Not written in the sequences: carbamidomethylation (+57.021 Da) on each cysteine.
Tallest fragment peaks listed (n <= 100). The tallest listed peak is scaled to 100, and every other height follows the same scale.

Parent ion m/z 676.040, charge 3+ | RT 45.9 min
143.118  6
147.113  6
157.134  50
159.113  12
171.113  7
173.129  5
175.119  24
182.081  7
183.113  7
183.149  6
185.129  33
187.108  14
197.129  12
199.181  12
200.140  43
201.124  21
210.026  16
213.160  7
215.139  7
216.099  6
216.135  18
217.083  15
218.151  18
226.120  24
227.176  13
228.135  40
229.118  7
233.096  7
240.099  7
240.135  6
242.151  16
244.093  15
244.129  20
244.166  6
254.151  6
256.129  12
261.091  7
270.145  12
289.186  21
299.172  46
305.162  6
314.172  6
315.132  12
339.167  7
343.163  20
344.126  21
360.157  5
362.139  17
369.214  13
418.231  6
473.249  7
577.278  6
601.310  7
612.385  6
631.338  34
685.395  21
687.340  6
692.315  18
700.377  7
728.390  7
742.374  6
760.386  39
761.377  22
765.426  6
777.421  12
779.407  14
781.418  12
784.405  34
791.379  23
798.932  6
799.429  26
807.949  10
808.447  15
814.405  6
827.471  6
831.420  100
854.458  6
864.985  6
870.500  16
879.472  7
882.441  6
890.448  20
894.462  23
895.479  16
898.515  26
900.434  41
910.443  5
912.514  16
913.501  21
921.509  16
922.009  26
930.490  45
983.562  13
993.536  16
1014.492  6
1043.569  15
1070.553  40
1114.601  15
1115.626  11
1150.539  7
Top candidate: AINLEDKKAIVAEVNEAAK
Confidence in the match: 0.99
Molecular formula: C88H152N24O30
Matched intensity: 44%
Residues whose order the peaks leave open: A1-I2, E5-K7, V14-N15
Marked peaks: y1 (147.11), a2 (157.13), b2 (185.13), y2-H2O (200.14), y2-NH3 (201.12), y2 (218.15), y3 (289.19), b3 (299.17), int. NEA (315.13), int. EVN (343.16), y4 (418.23), y6 (631.34), y7-H2O (742.37), y7 (760.39), b7 (784.41), y15-H2O^2+ (798.93), y15-NH3^2+ (799.43), y15^2+ (807.95), y15^2+ M+1 (808.45), y8-NH3 (814.41), y8 (831.42), b8-NH3 (895.48), b8 (912.51), y17^2+ (921.51), y17^2+ M+1 (922.01), y9 (930.49), b9 (983.56), y10 (1043.57), y11 (1114.60)

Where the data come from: Peptides were generated by digestion with trypsin. Note that the data were acquired on Q Exactive HF with HCD fragmentation.